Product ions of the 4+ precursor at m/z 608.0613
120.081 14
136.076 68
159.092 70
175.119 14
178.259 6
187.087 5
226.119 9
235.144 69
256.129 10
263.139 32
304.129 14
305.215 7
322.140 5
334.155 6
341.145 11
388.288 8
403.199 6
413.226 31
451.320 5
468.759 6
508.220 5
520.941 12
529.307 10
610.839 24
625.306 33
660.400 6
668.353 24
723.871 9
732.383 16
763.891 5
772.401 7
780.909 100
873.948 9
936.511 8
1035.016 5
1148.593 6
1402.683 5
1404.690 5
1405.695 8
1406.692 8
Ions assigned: y(1) (175.12), y(3) (413.23), y(5) (625.31), y(6)^2 (529.31), y(7)^2 (610.84), y(8)^2 (668.35), y(9)^2 (732.38), y(10)^2 (780.91), y(10)^3 (520.94), y(11)^2 (873.95), b(2) (263.14), y(9)-17^2 (723.87), y(10)-17^2 (772.40), a(2) (235.14), internal PQ (226.12), internal SSF-18 (304.13), internal SSF (322.14), internal FW (334.16), internal PQD (341.15), internal SSFW (508.22), internal PQDYK(tmtpro) (936.51), immonium F (120.08), immonium Y (136.08), immonium W (159.09), tag ion (305.22)
Peptide call: VYVSSFWPQDYK(tmtpro)PDTHR
Confidence: 99%
Formula: C107[13C]7H162N26[15N]2O31; Monoisotopic mass: 2428.2136 Da; Precursor mass error: +1.0 ppm; Backbone bonds with an ion: 10 of 16; Protein match: Sarcalumenin (Srl, Q7TQ48); Location: 287-303; Neutral mass: 2428.216 Da

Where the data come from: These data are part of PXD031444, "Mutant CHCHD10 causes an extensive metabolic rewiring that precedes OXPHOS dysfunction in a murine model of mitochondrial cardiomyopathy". Sample from Mus musculus. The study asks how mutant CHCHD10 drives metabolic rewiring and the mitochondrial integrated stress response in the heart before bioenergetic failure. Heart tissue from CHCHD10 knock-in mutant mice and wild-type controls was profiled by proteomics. Sample details: material: heart. The protease used was trypsin. Recorded with HCD fragmentation (instrument: Orbitrap Fusion Lumos).